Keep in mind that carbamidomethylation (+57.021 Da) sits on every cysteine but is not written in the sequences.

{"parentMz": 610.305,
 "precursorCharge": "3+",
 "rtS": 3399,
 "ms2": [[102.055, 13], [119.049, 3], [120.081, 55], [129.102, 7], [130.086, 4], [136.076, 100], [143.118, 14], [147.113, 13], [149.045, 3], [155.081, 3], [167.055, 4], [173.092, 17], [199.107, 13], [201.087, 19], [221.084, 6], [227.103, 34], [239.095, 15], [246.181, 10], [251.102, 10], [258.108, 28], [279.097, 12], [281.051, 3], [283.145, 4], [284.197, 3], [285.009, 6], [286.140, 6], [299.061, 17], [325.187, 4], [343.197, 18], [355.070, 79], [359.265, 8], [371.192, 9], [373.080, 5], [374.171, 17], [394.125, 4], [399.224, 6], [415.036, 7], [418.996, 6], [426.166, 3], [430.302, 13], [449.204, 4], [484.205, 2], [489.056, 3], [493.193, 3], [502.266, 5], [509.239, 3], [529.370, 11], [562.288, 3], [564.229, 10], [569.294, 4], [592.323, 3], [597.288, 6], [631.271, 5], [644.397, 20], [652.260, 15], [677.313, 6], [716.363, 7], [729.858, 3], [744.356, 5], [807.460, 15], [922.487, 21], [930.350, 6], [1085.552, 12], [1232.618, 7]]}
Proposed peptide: AEGIPEFYDYDVALVK
Confidence in the match: 99%
Not ruled out: none in contention
Modifications: none
Formula: C86H125N17O27
Calculated monoisotopic mass: 1827.8931 Da
Intensity explained: 71%
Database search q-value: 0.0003
Precursor neutral mass: 1827.893 Da
Assigned peaks: 102.055 Imm-E, 120.081 Imm-F, 129.102 y1-H2O+, 130.086 y1-NH3+, 136.076 Imm-Y, 147.113 y1+, 173.092 a2+, 199.107 internal PE-CO, 201.087 b2+, 227.103 internal PE, 246.181 y2+, 251.102 internal YD-CO, 258.108 b3+, 279.097 internal YD, 284.197 internal VAL, 286.140 internal DVA, 343.197 a4+, 359.265 y3+, 371.192 b4+, 374.171 internal PEF, 394.125 internal DYD, 399.224 internal DVAL, 426.166 internal FYD, 430.302 y4+, 449.204 internal YDVA, 493.193 internal DYDV, 529.370 y5+, 569.294 a6+, 597.288 b6+, 644.397 y6+, 652.260 internal PEFYD, 716.363 a7+, 729.858 y12++, 744.356 b7+, 807.460 y7+, 922.487 y8+, 1085.552 y9+, 1232.618 y10+

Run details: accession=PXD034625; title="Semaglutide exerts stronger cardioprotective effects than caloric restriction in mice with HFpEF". Organism of origin: Mus musculus. Recorded for this sample: material: blood plasma. enzyme=trypsin. Fragmentation: HCD.